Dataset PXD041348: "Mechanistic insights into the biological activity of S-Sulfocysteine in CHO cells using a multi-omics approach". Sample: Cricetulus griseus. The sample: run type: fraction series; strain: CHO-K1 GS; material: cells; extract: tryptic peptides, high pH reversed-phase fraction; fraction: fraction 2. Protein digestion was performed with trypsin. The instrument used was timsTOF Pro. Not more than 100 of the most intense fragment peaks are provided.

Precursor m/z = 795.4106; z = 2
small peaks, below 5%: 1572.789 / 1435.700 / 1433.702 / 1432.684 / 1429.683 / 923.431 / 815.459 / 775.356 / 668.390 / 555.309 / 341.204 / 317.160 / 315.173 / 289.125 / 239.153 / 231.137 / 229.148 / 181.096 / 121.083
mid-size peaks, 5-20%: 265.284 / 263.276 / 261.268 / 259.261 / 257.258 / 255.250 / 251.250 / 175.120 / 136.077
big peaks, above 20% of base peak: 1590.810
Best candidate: [TMTpro]-SYLFPTSAEDR, good, 90%
Modified residues: a TMTpro tag on the N-terminus
Intensity explained: 9%
Backbone bonds with an ion: 4 of 10
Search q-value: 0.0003
Species: Cricetulus griseus
Peak assignments: y1 = 175.12, Imm-Y = 136.08, b4 = 815.46, b3 = 668.39, y7 = 775.36, b2 = 555.31